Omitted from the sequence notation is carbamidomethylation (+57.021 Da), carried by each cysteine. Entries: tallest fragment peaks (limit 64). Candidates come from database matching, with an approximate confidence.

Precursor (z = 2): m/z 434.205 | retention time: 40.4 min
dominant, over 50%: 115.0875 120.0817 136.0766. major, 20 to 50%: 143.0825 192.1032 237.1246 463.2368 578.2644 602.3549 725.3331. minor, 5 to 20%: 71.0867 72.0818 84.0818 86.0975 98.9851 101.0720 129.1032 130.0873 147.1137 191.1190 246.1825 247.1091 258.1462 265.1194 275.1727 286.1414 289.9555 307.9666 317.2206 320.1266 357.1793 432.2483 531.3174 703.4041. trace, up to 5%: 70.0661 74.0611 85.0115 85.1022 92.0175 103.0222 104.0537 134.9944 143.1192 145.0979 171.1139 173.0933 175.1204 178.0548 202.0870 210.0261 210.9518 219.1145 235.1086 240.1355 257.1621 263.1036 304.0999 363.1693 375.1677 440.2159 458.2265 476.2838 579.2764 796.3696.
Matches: {"AAFDGMQK": 0.99}
Modified residues: none
Elemental formula: C37H58N10O12S
Calculated monoisotopic mass: 866.3956 Da
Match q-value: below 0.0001
Neutral mass: 866.395 Da
Peak assignments:
a2	115.0875
Imm-F	120.0817
b2	143.0825
y5	578.2644
y6	725.3331
y4	463.2368
y1	147.1137
y1-H2O	129.1032
y2-NH3	258.1462
Imm-K-NH3	84.0818
y2	275.1727
y1-NH3	130.0873
Imm-Q	101.0720
internal-FDG	320.1266
y7	796.3696
y2-H2O	257.1621
y6^2	363.1693
Imm-M	104.0537
internal-DGM	304.0999
Probably co-isolated: YTAVDAVK (2+), giving y2 246.1825, b2 265.1194, y3 317.2206, y4 432.2483, y5 531.3174, y6 602.3549, y7 703.4041

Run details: Proteolysis was carried out with trypsin. The measurements were made on Q Exactive.